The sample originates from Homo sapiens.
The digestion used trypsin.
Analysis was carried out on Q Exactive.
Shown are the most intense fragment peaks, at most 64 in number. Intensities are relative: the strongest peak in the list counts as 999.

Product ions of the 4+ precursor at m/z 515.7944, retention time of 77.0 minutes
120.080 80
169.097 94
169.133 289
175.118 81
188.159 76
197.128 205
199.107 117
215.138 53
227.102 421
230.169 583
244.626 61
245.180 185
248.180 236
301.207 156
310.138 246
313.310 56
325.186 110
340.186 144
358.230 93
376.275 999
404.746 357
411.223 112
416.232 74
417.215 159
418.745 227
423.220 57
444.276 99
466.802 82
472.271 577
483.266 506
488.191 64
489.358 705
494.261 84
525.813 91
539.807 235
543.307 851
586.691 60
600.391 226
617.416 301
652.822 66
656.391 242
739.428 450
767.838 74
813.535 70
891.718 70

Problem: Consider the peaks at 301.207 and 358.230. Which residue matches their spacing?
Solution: The spacing comes out at 57.023. That corresponds to glycine (G), residue mass 57.021.

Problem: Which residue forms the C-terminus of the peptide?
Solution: That is lysine (K).

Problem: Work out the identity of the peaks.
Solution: 376.275 [y1] | 489.358 [y2] | 245.180 [y2++] | 617.416 [y3] | 813.535 [y5] | 301.207 [b1] | 358.230 [b2] | 472.271 [b3] | 543.307 [b4] | 656.391 [b5] | 600.391 [y3-NH3] | 739.428 [b6-H3PO4] | 444.276 [a3] | 169.097 [internal-AP] | 169.133 [internal-PV-CO] | 197.128 [internal-PV] | 199.107 [internal-PE-CO] | 227.102 [internal-PE] | 325.186 [internal-PVQ] | 340.186 [internal-PEL] | 411.223 [internal-PELA] | 230.169 [whole tag]

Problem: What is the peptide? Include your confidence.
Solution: (tmt)-AGNALT(ph)PELAPVQIK(tmt), 99%